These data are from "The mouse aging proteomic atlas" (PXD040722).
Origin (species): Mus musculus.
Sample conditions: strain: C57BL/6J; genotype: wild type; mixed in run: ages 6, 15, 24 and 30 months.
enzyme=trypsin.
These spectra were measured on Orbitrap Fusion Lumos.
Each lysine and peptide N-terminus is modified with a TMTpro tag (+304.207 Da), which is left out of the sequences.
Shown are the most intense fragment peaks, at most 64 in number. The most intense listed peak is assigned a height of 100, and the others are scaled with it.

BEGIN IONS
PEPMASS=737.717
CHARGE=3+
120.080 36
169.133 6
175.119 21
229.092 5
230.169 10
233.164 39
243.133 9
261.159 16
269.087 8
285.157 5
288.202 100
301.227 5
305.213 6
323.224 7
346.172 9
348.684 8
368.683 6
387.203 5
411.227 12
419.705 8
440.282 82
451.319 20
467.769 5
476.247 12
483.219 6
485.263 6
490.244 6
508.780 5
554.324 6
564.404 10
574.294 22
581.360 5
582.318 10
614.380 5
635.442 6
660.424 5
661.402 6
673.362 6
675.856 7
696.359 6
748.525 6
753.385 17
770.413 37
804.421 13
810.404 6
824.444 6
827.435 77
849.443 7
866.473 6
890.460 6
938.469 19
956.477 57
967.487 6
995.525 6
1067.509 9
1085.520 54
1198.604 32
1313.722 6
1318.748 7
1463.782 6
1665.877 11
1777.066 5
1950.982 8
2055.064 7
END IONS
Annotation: y1 = 175.119 | y2 = 288.202 | y5 = 574.294 | y6 = 673.362 | y7 = 770.413 | y8 = 827.435 | y9 = 956.477 | y10 = 1085.520 | y11 = 1198.604 | y7-NH3 = 753.385 | y8-NH3 = 810.404 | y9-H2O = 938.469 | y10-H2O = 1067.509 | b6-H2O = 995.525 | int. NN = 229.092 | int. LE = 243.133 | int. LGN = 285.157 | int. PVGND = 483.219 | imm(F) = 120.080 | intact tag = 305.213
Best hit: FLGNNYLEEGPVGNDIR
ID confidence: 0.99
Modifications: only the fixed ones
Chemical formula: C92[13C]7H152N24[15N]2O31
Precursor neutral mass: 2210.129 Da